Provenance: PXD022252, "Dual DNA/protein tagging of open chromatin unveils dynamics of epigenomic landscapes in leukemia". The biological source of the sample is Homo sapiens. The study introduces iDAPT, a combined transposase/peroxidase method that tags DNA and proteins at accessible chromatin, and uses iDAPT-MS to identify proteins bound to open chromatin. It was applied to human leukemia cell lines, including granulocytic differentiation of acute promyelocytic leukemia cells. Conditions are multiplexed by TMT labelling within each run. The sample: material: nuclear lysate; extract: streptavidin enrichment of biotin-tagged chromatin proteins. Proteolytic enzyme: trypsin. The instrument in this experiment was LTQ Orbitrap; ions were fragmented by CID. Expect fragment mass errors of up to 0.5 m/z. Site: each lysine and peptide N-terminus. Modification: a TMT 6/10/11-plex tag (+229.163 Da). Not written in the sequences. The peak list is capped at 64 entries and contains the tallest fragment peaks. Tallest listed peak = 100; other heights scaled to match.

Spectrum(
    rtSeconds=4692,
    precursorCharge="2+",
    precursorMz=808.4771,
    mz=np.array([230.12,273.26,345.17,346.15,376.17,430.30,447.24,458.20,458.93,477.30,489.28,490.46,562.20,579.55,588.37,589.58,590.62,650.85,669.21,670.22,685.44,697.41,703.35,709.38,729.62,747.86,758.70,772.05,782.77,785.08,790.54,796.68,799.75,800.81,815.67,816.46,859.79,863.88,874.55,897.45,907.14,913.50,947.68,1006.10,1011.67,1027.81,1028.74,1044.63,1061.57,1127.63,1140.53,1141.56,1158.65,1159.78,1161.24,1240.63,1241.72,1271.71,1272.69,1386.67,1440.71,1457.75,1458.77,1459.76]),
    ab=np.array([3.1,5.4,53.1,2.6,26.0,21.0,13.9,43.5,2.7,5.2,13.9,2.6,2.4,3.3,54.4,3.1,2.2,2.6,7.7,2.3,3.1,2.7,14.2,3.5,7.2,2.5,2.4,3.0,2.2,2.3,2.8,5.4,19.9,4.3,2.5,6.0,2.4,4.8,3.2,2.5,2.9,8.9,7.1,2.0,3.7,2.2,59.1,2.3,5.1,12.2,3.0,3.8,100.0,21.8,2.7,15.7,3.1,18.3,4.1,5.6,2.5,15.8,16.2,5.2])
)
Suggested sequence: DIPNMLDVLK, 99%
Molecular formula: C67[13C]8H128N14[15N]2O20S
Theoretical neutral mass: 1614.9421 Da
Precursor error: -1.5 ppm
Bonds covered: 9 of 9
Source protein: Mitochondrial fission regulator 2 (MTFR2, Q6P444)
Protein's organism: Homo sapiens
Neutral mass: 1614.940 Da
Ions assigned:
345.17 b1
376.17 y1
430.30 a2
458.20 b2
489.28 y2
490.46 y2 M+1
588.37 y3
669.21 b4
670.22 b4 M+1
685.44 y4-18
703.35 y4
799.75 p-18^2+
816.46 y5
913.50 b6
1044.63 y7-17
1061.57 y7
1127.63 b8
1140.53 y8-18
1141.56 y8-17
1158.65 y8
1159.78 y8 M+1
1240.63 b9
1241.72 b9 M+1
1271.71 y9
1272.69 y9 M+1